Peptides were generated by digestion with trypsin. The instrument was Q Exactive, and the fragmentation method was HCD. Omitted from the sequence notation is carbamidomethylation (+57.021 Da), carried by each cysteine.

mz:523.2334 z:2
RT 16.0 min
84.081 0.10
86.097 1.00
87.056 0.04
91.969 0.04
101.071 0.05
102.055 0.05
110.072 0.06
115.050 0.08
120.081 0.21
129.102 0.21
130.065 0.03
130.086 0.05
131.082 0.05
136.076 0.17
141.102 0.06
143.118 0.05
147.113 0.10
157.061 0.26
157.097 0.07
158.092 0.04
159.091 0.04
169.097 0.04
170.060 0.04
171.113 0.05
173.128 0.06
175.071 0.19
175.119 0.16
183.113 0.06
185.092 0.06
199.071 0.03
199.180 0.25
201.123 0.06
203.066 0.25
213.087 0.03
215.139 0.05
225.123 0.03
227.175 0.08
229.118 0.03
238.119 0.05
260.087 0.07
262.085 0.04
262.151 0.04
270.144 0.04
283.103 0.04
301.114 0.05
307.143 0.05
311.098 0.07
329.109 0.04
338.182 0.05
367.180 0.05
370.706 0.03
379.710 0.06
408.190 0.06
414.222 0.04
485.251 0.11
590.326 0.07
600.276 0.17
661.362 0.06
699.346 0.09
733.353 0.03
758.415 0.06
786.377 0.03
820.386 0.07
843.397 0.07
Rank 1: SDGSVDFYR
How sure: firm, 99%
PTMs: none | Calculated mass: 1044.4512 Da | Mass error: +1.0 ppm | Intensity explained: 28% | Observed mass: 1044.452 Da
Peak labels:
immonium F: 120.081
immonium Y: 136.076
y1-NH3: 158.092
a2: 175.071
y1: 175.119
b2: 203.066
b3: 260.087
b4-H2O: 329.109
y2: 338.182
y3: 485.251
y4: 600.276
y5: 699.346
y6: 786.377
y7: 843.397